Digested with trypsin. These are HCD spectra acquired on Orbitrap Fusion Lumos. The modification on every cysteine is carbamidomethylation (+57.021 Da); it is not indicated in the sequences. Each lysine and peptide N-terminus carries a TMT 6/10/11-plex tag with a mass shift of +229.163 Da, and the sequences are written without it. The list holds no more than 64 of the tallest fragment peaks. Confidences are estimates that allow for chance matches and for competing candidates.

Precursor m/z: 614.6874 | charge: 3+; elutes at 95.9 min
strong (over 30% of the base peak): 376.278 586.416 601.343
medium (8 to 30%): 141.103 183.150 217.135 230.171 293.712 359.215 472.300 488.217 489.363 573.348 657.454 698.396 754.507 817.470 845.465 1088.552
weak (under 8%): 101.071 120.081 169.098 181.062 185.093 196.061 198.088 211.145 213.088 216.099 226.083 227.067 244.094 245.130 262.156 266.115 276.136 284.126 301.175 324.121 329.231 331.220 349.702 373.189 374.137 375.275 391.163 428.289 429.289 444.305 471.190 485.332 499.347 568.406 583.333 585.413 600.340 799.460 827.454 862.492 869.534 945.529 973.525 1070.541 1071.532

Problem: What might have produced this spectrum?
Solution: ELEPFQDPAPLK
Chance of being right: 99%

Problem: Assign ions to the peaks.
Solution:
- imm. Q, 101.071
- imm. F, 120.081
- int(PA-28), 141.103
- int(PA), 169.098
- int(PL-28), 183.150
- int(DP-28), 185.093
- int(PL), 211.145
- int(DP), 213.088
- int(QD-28), 216.099
- int(PF-28), 217.135
- cleaved tag, 230.171
- int(QD), 244.094
- int(PF), 245.130
- int(FQ), 276.136
- int(DPA), 284.126
- y3^2, 293.712
- y4^2, 329.231
- a1, 331.220
- b1, 359.215
- int(PFQ), 373.189
- y1, 376.278
- int(FQD), 391.163
- a2, 444.305
- b2, 472.300
- int(PFQD), 488.217
- y2, 489.363
- y3-18, 568.406
- a3, 573.348
- b3-18, 583.333
- y3, 586.416
- b3, 601.343
- y4, 657.454
- b4, 698.396
- y5, 754.507
- a5, 817.470
- b5-18, 827.454
- b5, 845.465
- y6, 869.534
- a6, 945.529
- b6, 973.525
- b7-18, 1070.541
- b7-17, 1071.532
- b7, 1088.552

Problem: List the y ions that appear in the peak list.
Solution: y1, y2, y3, y4, y5 and y6.